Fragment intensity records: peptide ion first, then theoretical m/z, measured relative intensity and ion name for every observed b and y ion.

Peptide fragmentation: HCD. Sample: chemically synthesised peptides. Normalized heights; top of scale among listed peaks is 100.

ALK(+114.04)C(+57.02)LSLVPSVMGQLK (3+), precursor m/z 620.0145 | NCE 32
-----
1. 859.471 100 "y8"
2. 430.239 42 "y8++"
3. 900.497 25 "b7"
4. 762.418 22 "y7"
5. 576.317 17 "y5"
6. 675.386 14 "y6"
7. 787.413 12 "b6"
8. 999.566 9 "b8"
9. 147.113 8 "y1"
10. 445.277 7 "y4"
11. 700.381 6 "b5"
12. 958.539 5 "y9"
13. 185.128 4 "b2"
14. 260.197 4 "y2"
15. 427.266 4 "b3"
16. 394.210 2 "b6++"
-----

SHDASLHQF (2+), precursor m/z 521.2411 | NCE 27
-----
1. 225.098 100 "b2"
2. 817.384 89 "y7"
3. 748.337 46 "b7"
4. 477.725 41 "y8++"
5. 166.086 31 "y1"
6. 340.125 24 "b3"
7. 294.145 22 "y2"
8. 431.204 22 "y3"
9. 702.357 20 "y6"
10. 374.672 19 "b7++"
11. 611.278 19 "b6"
12. 631.320 12 "y5"
13. 411.162 11 "b4"
14. 498.194 9 "b5"
-----

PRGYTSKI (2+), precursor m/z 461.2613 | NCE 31
-----
1. 662.326 100 "b6"
2. 790.421 43 "b7"
3. 575.294 37 "b5"
4. 474.246 19 "b4"
5. 132.102 16 "y1"
6. 260.197 15 "y2"
7. 395.714 8 "b7++"
8. 254.161 5 "b2"
9. 311.183 4 "b3"
10. 347.229 3 "y3"
-----

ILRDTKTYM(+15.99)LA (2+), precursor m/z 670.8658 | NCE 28
-----
1. 626.342 100 "b10++"
2. 569.800 58 "b9++"
3. 727.446 29 "b6"
4. 991.557 27 "b8"
5. 350.174 24 "y3"
6. 498.303 19 "b4"
7. 828.494 14 "b7"
8. 599.351 10 "b5"
9. 203.139 8 "y2"
10. 383.277 8 "b3"
11. 496.282 8 "b8++"
12. 843.428 8 "y7"
13. 513.238 7 "y4"
14. 227.175 5 "b2"
15. 742.380 5 "y6"
16. 1138.593 5 "b9"
17. 1114.556 3 "y9"
-----

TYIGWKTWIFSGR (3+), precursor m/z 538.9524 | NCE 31
-----
1. 675.870 100 "y11++"
2. 866.452 79 "y7"
3. 265.118 60 "b2"
4. 466.241 59 "y4"
5. 619.327 51 "y10++"
6. 765.404 38 "y6"
7. 579.325 32 "y5"
8. 497.777 25 "y8++"
9. 319.172 18 "y3"
10. 994.547 15 "y8"
11. 175.119 9 "y1"
12. 590.817 9 "y9++"
13. 757.401 7 "y12++"
14. 850.446 7 "b7"
15. 1036.525 7 "b8"
16. 232.140 5 "y2"
17. 1237.648 5 "y10"
18. 378.202 4 "b3"
-----

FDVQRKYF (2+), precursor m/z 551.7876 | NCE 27
-----
1. 166.086 100 "y1"
2. 469.248 43 "b7++"
3. 420.740 36 "y6++"
4. 478.253 36 "y7++"
5. 937.489 19 "b7"
6. 329.150 14 "y2"
7. 774.426 14 "b6"
8. 263.103 11 "b2"
9. 741.404 10 "y5"
10. 955.500 9 "y7"
11. 840.473 8 "y6"
-----

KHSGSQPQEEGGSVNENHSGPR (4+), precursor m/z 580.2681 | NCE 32
-----
1. 625.305 100 "b6"
2. 605.782 98 "y12++"
3. 910.413 56 "y8"
4. 565.256 50 "y16+++"
5. 734.824 49 "y14++"
6. 670.303 44 "y13++"
7. 416.225 41 "y4"
8. 455.710 34 "y8++"
9. 667.327 32 "y6"
10. 553.284 30 "y5"
11. 361.683 27 "b7++"
12. 329.193 25 "y3"
13. 796.370 24 "y7"
14. 266.161 23 "b2"
15. 425.712 23 "b8++"
16. 577.271 23 "y11++"
17. 911.409 22 "y17++"
18. 490.233 18 "b9++"
19. 505.244 18 "y9++"
20. 548.760 18 "y10++"
21. 847.380 18 "y16++"
22. 1009.481 11 "y9"
23. 850.417 10 "b8"
24. 798.854 9 "y15++"
25. 1210.556 9 "y12"
26. 313.156 8 "b6++"
27. 334.167 8 "y6++"
28. 272.172 7 "y2"
29. 554.755 7 "b10++"
30. 408.186 6 "b12+++"
31. 447.204 6 "y13+++"
32. 979.459 6 "b9"
33. 410.215 5 "b4"
34. 1153.534 5 "y11"
35. 366.176 4 "y10+++"
36. 398.688 4 "y7++"
37. 175.119 3 "y1"
38. 277.146 3 "y5++"
39. 1096.513 3 "y10"
40. 611.776 2 "b12++"
41. 1339.599 2 "y13"
-----

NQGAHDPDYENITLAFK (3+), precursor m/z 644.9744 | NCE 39
-----
1. 294.181 100 "y2"
2. 579.350 77 "y5"
3. 147.113 75 "y1"
4. 365.218 73 "y3"
5. 623.253 49 "b6"
6. 835.333 46 "b8"
7. 478.302 44 "y4"
8. 243.109 35 "b2"
9. 806.477 32 "y7"
10. 692.434 25 "y6"
11. 508.226 17 "b5"
12. 300.130 13 "b3"
13. 998.396 13 "b9"
14. 935.520 10 "y8"
15. 728.310 6 "b13++"
16. 1241.482 5 "b11"
17. 183.113 4 "y3++"
18. 1310.663 4 "y11"
-----

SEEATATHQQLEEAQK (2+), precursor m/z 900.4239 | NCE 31
-----
1. 217.082 100 "b2"
2. 1110.554 78 "y9"
3. 1211.601 78 "y10"
4. 1454.639 59 "b13"
5. 346.124 56 "b3"
6. 346.208 48 "y3"
7. 555.781 48 "y9++"
8. 692.347 48 "y12++"
9. 973.495 48 "y8"
10. 1083.470 48 "b10"
11. 717.378 44 "y6"
12. 727.865 41 "y13++"
13. 1325.597 41 "b12"
14. 147.113 37 "y1"
15. 475.251 37 "y4"
16. 1282.639 37 "y11"
17. 275.171 33 "y2"
18. 417.162 33 "b4"
19. 518.209 30 "b5"
20. 792.387 30 "y14++"
21. 955.412 30 "b9"
22. 1383.686 30 "y12"
23. 604.294 26 "y5"
24. 827.371 22 "b15++"
25. 845.436 22 "y7"
26. 1196.554 22 "b11"
27. 1525.677 22 "b14"
-----